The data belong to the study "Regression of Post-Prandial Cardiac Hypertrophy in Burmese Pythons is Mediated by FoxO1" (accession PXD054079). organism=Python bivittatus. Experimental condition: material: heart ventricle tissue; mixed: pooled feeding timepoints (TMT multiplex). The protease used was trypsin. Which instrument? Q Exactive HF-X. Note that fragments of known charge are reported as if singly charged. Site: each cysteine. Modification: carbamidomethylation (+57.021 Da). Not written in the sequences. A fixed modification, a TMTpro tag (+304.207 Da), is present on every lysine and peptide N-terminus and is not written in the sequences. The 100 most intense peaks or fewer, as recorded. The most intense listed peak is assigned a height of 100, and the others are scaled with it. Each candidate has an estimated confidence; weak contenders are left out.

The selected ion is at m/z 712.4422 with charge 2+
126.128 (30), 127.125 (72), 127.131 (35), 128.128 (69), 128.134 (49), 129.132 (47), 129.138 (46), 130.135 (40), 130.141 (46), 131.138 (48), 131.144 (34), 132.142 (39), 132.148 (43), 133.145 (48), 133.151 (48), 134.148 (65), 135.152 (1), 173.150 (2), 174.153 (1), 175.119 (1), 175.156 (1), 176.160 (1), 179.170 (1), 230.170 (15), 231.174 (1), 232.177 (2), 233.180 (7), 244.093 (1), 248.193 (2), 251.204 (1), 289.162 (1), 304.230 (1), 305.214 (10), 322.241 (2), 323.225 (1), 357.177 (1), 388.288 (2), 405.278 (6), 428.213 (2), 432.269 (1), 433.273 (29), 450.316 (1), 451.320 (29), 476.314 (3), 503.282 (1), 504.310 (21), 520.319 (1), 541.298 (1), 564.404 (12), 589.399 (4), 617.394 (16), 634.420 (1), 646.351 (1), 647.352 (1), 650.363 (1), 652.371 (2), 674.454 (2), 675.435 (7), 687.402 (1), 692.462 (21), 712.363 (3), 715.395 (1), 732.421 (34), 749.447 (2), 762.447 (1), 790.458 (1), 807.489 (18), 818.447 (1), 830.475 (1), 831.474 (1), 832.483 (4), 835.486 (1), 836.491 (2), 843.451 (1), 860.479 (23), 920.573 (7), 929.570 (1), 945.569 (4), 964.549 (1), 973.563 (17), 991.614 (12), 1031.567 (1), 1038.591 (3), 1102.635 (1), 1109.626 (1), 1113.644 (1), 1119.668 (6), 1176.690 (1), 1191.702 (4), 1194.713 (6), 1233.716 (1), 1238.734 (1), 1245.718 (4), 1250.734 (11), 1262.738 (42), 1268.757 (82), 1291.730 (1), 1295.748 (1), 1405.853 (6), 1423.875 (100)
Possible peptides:
#1 QAIDQIK, probability 99%
Chemical formula: C51[13C]14H112N12[15N]4O18
Monoisotopic mass: 1422.8692 Da
Cleavages seen: 6 of 6
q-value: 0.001
From protein: Alpha-1,4 glucan phosphorylase (PYGL, A0A9F2R5Y2)
Location: 741-747
Precursor neutral mass: 1422.870 Da
Assigned peaks: 126.13 tag reporter, 127.13 tag reporter, 127.13 tag reporter, 128.13 tag reporter, 128.13 tag reporter, 129.13 tag reporter, 129.14 tag reporter, 130.14 tag reporter, 130.14 tag reporter, 131.14 tag reporter, 131.14 tag reporter, 132.14 tag reporter, 132.15 tag reporter, 133.15 tag reporter, 133.15 tag reporter, 134.15 tag reporter, 135.15 tag reporter, 244.09 internal-DQ, 305.21 cleaved tag, 357.18 internal-IDQ, 405.28 a1, 428.21 internal-AIDQ, 433.27 b1, 451.32 y1, 476.31 a2, 504.31 b2, 564.40 y2, 589.40 a3, 617.39 b3, 674.45 y3-H2O, 675.44 y3-NH3, 692.46 y3, 715.40 b4-NH3, 732.42 b4, 790.46 y4-NH3, 807.49 y4, 832.48 a5, 843.45 b5-NH3, 860.48 b5, 920.57 y5, 945.57 a6, 973.56 b6, 991.61 y6, 1423.88 parent